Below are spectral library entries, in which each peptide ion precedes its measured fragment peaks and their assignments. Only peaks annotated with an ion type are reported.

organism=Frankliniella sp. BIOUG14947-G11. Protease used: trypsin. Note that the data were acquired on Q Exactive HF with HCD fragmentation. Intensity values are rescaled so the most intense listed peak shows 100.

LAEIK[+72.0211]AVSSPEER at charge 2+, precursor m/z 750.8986
moz=185.128 relInt=22 assignment=b2
moz=314.171 relInt=42 assignment=b3
moz=314.207 relInt=15 assignment=IK[+72.0211] internal
moz=617.288 relInt=17 assignment=y5
moz=698.408 relInt=15 assignment=b6
moz=704.321 relInt=67 assignment=y6
moz=741.890 relInt=21 assignment=precursor-H2O²⁺
moz=803.385 relInt=51 assignment=y7
moz=874.424 relInt=100 assignment=y8
moz=1074.539 relInt=64 assignment=y9
How sure: probable

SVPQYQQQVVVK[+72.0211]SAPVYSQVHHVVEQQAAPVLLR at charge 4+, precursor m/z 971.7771
moz=159.112 relInt=12 assignment=a2
moz=175.119 relInt=3 assignment=y1
moz=187.108 relInt=5 assignment=b2
moz=226.118 relInt=8 assignment=PQ internal
moz=300.191 relInt=6 assignment=VK[+72.0211] internal
moz=369.212 relInt=10 assignment=VK[+72.0211]S-H2O internal
moz=387.225 relInt=3 assignment=VK[+72.0211]S internal
moz=389.182 relInt=4 assignment=PQY internal
moz=399.260 relInt=4 assignment=VVK[+72.0211] internal
moz=517.240 relInt=5 assignment=PQYQ internal
moz=597.408 relInt=10 assignment=y5
moz=645.295 relInt=3 assignment=PQYQQ internal
moz=668.442 relInt=5 assignment=y6
moz=739.481 relInt=7 assignment=y7
moz=757.416 relInt=13 assignment=y20³⁺
moz=773.355 relInt=6 assignment=PQYQQQ internal
moz=781.092 relInt=3 assignment=y21³⁺
moz=798.950 relInt=2 assignment=y14²⁺
moz=867.538 relInt=2 assignment=y8
moz=876.814 relInt=4 assignment=y23³⁺
moz=909.837 relInt=4 assignment=y24³⁺
moz=956.027 relInt=4 assignment=y17²⁺
moz=995.599 relInt=5 assignment=y9
moz=1037.560 relInt=12 assignment=y18²⁺
moz=1124.637 relInt=4 assignment=y10
moz=1127.115 relInt=4 assignment=y20-NH3²⁺
moz=1135.620 relInt=100 assignment=y20²⁺
moz=1157.595 relInt=3 assignment=b10
moz=1171.140 relInt=14 assignment=y21²⁺
moz=1206.151 relInt=3 assignment=y22-NH3²⁺
moz=1214.653 relInt=36 assignment=y22²⁺
moz=1223.703 relInt=5 assignment=y11
moz=1233.318 relInt=5 assignment=y32³⁺
moz=1238.644 relInt=3 assignment=b11-H2O
moz=1256.663 relInt=3 assignment=b11
moz=1314.715 relInt=13 assignment=y23²⁺
moz=1322.769 relInt=2 assignment=y12
moz=1364.246 relInt=12 assignment=y24²⁺
moz=1413.788 relInt=6 assignment=y25²⁺
moz=1459.838 relInt=3 assignment=y13
moz=1463.312 relInt=2 assignment=y26²⁺
How sure: probable

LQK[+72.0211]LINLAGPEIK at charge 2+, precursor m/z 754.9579
moz=129.102 relInt=45 assignment=y1-H2O
moz=130.086 relInt=13 assignment=y1-NH3
moz=147.112 relInt=17 assignment=y1
moz=225.123 relInt=27 assignment=b2-NH3
moz=242.149 relInt=45 assignment=b2
moz=243.134 relInt=9 assignment=EI internal
moz=260.197 relInt=16 assignment=y2
moz=314.207 relInt=10 assignment=K[+72.0211]L internal
moz=329.181 relInt=14 assignment=QK[+72.0211] internal
moz=340.186 relInt=9 assignment=PEI internal
moz=425.239 relInt=11 assignment=b3-NH3
moz=442.265 relInt=98 assignment=b3
moz=486.291 relInt=32 assignment=y4
moz=543.314 relInt=58 assignment=y5
moz=555.348 relInt=26 assignment=b4
moz=614.350 relInt=32 assignment=y6
moz=634.383 relInt=11 assignment=y11²⁺
moz=689.406 relInt=17 assignment=y12-H2O²⁺
moz=727.436 relInt=15 assignment=y7
moz=765.447 relInt=9 assignment=b6-NH3
moz=841.478 relInt=72 assignment=y8
moz=954.560 relInt=100 assignment=y9
moz=1067.644 relInt=82 assignment=y10
moz=1267.760 relInt=90 assignment=y11
How sure: probable